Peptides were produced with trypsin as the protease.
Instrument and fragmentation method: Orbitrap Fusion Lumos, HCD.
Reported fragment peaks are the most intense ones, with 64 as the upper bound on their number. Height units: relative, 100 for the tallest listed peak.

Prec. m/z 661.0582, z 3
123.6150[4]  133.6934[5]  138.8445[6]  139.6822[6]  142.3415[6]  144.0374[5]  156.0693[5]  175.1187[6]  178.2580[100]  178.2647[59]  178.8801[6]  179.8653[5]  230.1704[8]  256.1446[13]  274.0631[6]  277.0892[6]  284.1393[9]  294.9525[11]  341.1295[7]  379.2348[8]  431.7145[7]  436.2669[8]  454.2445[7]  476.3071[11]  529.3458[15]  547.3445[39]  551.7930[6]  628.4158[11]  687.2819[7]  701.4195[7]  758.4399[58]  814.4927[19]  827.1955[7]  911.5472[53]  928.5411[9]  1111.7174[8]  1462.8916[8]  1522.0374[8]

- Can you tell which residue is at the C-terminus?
  Arginine (R).

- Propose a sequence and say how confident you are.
  [+229.1629]-FVAPGGLGAAPWVALVAR (99%)

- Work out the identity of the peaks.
  y1 175.1187 | tag ion 230.1704 | PW-28 internal 256.1446 | PW internal 284.1393 | APWV internal 454.2445 | b2 476.3071 | y5 529.3458 | b3 547.3445 | y6 628.4158 | b5 701.4195 | b6 758.4399 | y7 814.4927 | y8 911.5472 | b8 928.5411

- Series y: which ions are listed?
  y1, y5, y6, y7 and y8.

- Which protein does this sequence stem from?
  E3 ubiquitin-protein ligase RNF149 isoform X2 (Rnf149, A0A8C2LNW3), residues 99 to 116.

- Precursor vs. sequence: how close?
  Theory gives m/z 661.0577; the error is then +0.8 ppm.